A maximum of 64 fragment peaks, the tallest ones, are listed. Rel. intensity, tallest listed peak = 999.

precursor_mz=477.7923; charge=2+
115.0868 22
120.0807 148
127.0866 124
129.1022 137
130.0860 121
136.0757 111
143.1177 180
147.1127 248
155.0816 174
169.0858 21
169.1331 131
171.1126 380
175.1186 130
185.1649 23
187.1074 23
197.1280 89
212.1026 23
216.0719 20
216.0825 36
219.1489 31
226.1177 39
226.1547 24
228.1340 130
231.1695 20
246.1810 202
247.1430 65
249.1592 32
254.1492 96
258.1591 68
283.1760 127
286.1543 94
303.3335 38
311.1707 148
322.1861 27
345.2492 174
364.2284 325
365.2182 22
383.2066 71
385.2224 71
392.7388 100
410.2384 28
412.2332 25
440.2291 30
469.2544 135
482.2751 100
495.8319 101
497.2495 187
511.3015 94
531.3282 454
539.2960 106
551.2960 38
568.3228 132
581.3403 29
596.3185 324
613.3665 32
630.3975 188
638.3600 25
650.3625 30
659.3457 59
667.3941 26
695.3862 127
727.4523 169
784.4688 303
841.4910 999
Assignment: LGGPVWVVK
Confidence in the match: 99%
Calculated mass: 953.5698 Da
Precursor mass error: +0.2 ppm
Bond coverage: 8 of 8
Order not fixed by the main ion series: none
Assigned peaks: 841.4910 y8 | 531.3282 y4 | 171.1126 b2 | 364.2284 y6²⁺ | 784.4688 y7 | 147.1127 y1 | 246.1810 y2 | 630.3975 y5 | 143.1177 a2 | 345.2492 y3 | 155.0816 GP internal | 727.4523 y6 | 311.1707 GGPV internal | 129.1022 y1-H2O | 169.1331 PV-CO internal | 228.1340 b3 | 127.0866 GP-CO internal | 130.0860 y1-NH3 | 482.2751 PVWV internal | 392.7388 y7²⁺ | 254.1492 GPV internal | 286.1543 VW internal | 197.1280 PV internal | 383.2066 PVW internal | 385.2224 VWV internal | 258.1591 VW-CO internal | 613.3665 y5-NH3 | 440.2291 GPVW internal | 581.3403 PVWVV internal | 212.1026 GGP internal

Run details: The enzyme used for digestion was trypsin. Instrument used: Q Exactive HF.